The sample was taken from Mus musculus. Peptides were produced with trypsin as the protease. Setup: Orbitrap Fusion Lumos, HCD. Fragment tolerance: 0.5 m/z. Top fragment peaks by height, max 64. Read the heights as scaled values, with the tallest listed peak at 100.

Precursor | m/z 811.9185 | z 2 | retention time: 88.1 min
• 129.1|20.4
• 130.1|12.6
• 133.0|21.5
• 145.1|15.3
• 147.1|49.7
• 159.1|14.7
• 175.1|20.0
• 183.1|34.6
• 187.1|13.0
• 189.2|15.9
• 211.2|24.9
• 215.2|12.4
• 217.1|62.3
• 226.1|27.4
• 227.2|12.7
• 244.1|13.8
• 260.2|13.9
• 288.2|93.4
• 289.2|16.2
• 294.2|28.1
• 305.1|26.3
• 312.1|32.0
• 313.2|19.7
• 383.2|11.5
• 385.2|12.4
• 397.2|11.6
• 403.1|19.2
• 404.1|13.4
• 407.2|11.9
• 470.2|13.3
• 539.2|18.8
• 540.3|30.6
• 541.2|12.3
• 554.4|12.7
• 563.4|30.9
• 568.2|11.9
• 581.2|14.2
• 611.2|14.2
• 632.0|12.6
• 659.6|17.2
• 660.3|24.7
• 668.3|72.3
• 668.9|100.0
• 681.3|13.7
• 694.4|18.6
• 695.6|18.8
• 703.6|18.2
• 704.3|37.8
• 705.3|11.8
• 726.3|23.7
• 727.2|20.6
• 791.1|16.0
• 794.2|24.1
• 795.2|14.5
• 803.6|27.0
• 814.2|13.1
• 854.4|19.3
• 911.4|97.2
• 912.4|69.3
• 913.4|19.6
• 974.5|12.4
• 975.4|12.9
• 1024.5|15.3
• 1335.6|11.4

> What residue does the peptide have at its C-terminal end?
Arginine (R)

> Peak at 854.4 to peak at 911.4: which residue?
Spacing 57.0 -> glycine (G), residue mass 57.0.

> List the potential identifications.
SEAPLTLGQWHDLR
Estimated confidence: 0.99

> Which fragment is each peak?
W immonium 159.1, y1 175.1, a2 189.2, b2 217.1, a3 260.2, y2 288.2, b4 385.2, y3 403.1, a5 470.2, y4 540.3, y4 13C 541.2, y9^2+ 563.4, y11^2+ or b12^2+ 668.3, b7-18 694.4, y12^2+ 704.3, y5 726.3, y6 854.4, y7 911.4, y7 13C 912.4, y8 1024.5, b12 or y11 1335.6